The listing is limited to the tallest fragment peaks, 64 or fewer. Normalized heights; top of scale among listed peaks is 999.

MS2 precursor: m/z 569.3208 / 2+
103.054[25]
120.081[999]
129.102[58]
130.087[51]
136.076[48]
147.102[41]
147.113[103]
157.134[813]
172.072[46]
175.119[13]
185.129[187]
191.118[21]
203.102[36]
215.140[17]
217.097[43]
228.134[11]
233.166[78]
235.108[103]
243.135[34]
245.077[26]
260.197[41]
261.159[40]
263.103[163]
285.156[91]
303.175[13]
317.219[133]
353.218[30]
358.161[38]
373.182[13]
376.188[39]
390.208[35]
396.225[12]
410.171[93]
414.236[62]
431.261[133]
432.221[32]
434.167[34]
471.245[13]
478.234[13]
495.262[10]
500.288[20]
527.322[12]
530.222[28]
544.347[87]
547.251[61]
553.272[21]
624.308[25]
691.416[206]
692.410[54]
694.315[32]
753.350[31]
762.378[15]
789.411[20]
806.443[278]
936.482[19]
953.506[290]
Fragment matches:
147.113 → y1+
260.197 → y2+
317.219 → y3+
431.261 → y4+
544.347 → y5+
691.416 → y6+
806.443 → y7+
953.506 → y8+
185.129 → b2+
129.102 → y1-H2O+
130.087 → y1-NH3+
414.236 → y4-NH3+
527.322 → y5-NH3+
789.411 → y7-NH3+
936.482 → y8-NH3+
157.134 → a2+
172.072 → int. NG
228.134 → int. LN
233.166 → int. LF-CO
235.108 → int. FD-CO
261.159 → int. LF
263.103 → int. FD
285.156 → int. LNG
376.188 → int. LFD
410.171 → int. FDF
120.081 → imm(F)
Potential peptides:
* ALFDFLNGIK: secure, 99%
Monoisotopic mass: 1136.6230 Da; Intensity explained: 83%; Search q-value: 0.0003; Measured neutral mass: 1136.627 Da
Probable co-eluting peptide: LEIDELLEEAYSQR (3+), giving y1+ 175.119, b2+ 243.135, y3+ 390.208, b4+ 471.245, y4+ 553.272, y5+ 624.308, y6+ 753.350

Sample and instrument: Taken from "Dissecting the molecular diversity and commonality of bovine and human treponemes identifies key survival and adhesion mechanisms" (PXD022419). enzyme=trypsin. Spectrometer: Q Exactive.